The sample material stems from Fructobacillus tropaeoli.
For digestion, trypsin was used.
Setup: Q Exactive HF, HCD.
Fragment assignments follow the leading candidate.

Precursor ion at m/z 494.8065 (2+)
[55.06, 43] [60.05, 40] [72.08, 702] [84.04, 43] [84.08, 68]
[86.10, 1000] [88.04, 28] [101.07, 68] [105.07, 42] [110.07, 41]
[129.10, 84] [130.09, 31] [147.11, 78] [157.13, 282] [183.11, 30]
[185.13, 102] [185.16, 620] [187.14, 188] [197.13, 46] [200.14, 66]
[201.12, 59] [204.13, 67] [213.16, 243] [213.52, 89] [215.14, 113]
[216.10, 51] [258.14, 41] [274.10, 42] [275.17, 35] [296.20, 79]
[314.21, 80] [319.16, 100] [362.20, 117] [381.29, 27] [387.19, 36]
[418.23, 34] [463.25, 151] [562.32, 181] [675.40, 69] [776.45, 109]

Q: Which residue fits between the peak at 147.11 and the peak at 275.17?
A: The observed gap, 128.06, agrees with the residue mass of glutamine (Q), 128.06.

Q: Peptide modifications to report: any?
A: No reportable modification.

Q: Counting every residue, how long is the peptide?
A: Number of residues: 9.

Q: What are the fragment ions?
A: 147.11: y1 | 275.17: y2 | 362.20: y3 | 463.25: y4 | 562.32: y5 | 675.40: y6 | 776.45: y7 | 213.16: b2 | 314.21: b3 | 129.10: y1-H2O | 130.09: y1-NH3 | 258.14: y2-NH3 | 296.20: b3-H2O | 185.16: a2 | 183.11: int. VT-H2O | 187.14: int. LT-CO | 197.13: int. LT-H2O | 201.12: int. VT | 215.14: int. LT | 216.10: int. SQ | 60.05: imm S | 72.08: imm V | 84.04: imm Q-NH3 | 84.08: imm K-NH3 | 86.10: imm L/I | 101.07: imm Q

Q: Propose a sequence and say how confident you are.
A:
1) VLTIVTSQK | 99%